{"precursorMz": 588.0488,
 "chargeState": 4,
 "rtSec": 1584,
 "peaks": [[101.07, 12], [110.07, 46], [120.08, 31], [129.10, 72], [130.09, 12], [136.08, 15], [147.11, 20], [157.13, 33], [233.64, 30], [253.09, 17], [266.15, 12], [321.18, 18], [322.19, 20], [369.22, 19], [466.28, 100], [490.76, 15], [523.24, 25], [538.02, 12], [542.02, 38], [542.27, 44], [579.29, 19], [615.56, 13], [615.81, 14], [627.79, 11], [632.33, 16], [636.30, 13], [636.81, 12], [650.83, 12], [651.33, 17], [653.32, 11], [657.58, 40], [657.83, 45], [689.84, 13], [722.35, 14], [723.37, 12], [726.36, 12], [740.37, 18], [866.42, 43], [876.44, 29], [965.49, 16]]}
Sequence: ALHDTGKFTDGQLVSQKSDSSK
Confidence: 99%
Other contenders: none in contention
Modified residues: none; Theoretical neutral mass: 2348.1608 Da; Precursor error: +2.2 ppm; Explained intensity: 53%; Bonds covered: 11 of 21; Protein match: Egl nine homolog 1 (EGLN1, Q9GZT9); Observed mass: 2348.166 Da
Fragment assignments: 147.11 is y1; 321.18 is y3; 523.24 is y5; 651.33 is y6; 866.42 is y8; 965.49 is y9; 632.33 is y12^2; 689.84 is y13^2; 740.37 is y14^2; 722.35 is y20^3; 542.02 is y20^4; 322.19 is b3; 129.10 is y1-H2O; 130.09 is y1-NH3; 627.79 is b12-NH3^2; 157.13 is a2; 101.07 is immonium Q; 110.07 is immonium H; 120.08 is immonium F; 542.27 is y20^4 iso1

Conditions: The biological material was derived from Homo sapiens. The sample: strain: HEK293T; medium: DMEM with 10% fetal calf serum and 2 mM glutamine; method: Q Exactive, HCD, label-free. enzyme=trypsin. Fragmentation: HCD.